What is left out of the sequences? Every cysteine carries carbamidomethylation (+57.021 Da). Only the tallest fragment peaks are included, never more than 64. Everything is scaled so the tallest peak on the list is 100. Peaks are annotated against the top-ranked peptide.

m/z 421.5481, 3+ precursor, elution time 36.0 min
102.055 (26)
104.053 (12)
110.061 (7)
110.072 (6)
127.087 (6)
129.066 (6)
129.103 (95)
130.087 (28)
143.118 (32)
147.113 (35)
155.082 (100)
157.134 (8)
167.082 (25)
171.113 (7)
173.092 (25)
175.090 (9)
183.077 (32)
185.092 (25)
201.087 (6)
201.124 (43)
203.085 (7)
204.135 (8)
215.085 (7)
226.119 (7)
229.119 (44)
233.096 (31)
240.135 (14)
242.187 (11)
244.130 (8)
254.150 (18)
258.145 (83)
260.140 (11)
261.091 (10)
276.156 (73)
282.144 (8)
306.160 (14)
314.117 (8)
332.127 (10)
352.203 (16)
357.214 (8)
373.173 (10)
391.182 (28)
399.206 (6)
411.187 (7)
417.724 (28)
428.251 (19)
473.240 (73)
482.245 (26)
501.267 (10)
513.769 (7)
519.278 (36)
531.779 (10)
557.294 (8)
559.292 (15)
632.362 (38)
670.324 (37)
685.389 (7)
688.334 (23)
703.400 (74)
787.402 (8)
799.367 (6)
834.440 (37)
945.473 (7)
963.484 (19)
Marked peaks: y(1) = 147.11; y(2) = 276.16; y(3) = 391.18; y(4) = 519.28; y(4)++ = 260.14; y(5) = 632.36; y(6) = 703.40; y(6)++ = 352.20; y(7) = 834.44; y(7)++ = 417.72; y(8) = 963.48; y(8)++ = 482.25; y(9)++ = 531.78; b(2) = 201.09; y(1)-H2O = 129.10; y(1)-NH3 = 130.09; y(2)-H2O = 258.15; y(3)-H2O = 373.17; y(4)-H2O = 501.27; y(6)-H2O = 685.39; y(8)-H2O = 945.47; y(8)-H2O++ = 473.24; b(2)-H2O = 183.08; b(3)-H2O = 282.14; b(4)-H2O = 411.19; a(1) = 102.06; a(2) = 173.09; int. AV-CO = 143.12; int. AV = 171.11; int. MA-CO = 175.09; int. VE-CO = 201.12; int. MA = 203.09; int. VE = 229.12; int. EM-CO = 233.10; int. LK = 242.19; int. KD = 244.13; int. EM = 261.09; int. EMA-H2O = 314.12; int. EMA = 332.13; int. LKD = 357.21; int. ALKD = 428.25; immonium M = 104.05
Sequences that fit: {"EAVEMALKDEK": "99%"}
Precursor mass error: +0.1 ppm; Share of listed intensity explained: 75%; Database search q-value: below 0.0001; From protein: (thale cress) hypothetical protein (At5g48790, A0A178UIU7); Residues: 80-90; Measured neutral mass: 1261.622 Da

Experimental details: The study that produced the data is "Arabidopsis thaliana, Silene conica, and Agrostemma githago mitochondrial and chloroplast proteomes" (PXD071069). Recorded for this sample: organism: Arabidopsis thaliana; strain: Col-0; material: purified chloroplasts from rosette leaves; time: about 9 weeks after sowing; medium: potting mix, short day (10 h light); extract: PreOmics iST lysis, S-trap tryptic digest. Proteolysis: trypsin. For these measurements the instrument was Q Exactive HF and fragmentation was done by HCD.